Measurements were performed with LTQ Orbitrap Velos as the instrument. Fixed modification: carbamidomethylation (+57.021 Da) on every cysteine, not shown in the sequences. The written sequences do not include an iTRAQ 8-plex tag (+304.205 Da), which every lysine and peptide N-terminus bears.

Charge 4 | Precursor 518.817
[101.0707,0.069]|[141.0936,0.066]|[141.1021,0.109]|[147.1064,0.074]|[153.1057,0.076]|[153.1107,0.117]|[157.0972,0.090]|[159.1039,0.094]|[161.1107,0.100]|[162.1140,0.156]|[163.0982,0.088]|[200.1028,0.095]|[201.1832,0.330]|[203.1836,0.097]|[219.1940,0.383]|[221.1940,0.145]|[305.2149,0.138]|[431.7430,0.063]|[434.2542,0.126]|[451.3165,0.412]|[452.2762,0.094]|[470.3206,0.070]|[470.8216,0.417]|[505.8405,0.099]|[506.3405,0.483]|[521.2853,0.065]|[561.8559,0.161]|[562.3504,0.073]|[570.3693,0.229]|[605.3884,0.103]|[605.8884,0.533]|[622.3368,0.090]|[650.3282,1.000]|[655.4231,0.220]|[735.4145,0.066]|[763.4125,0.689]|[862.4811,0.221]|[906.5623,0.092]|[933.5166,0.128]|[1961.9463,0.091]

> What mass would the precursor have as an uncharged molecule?
2071.239 Da, obtained as 4 × (m/z − 1.00728).

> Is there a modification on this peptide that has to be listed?
Negative.

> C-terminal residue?
Lysine, symbol K.

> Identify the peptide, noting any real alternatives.
#1 ESEIVAQAGKK	0.99

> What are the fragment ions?
101.0707 → imm(Q)
200.1028 → internal AQ
305.2149 → cleaved tag
434.2542 → b1
451.3165 → y1
470.8216 → y3(2+)
506.3405 → y4(2+)
521.2853 → b2
561.8559 → y5-NH3(2+)
562.3504 → y5-NH3(2+) isotope
570.3693 → y5(2+)
605.8884 → y6(2+)
622.3368 → a3
650.3282 → b3
655.4231 → y7(2+)
735.4145 → a4
763.4125 → b4
862.4811 → b5
933.5166 → b6

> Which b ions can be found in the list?
b1, b2, b3, b4, b5 and b6.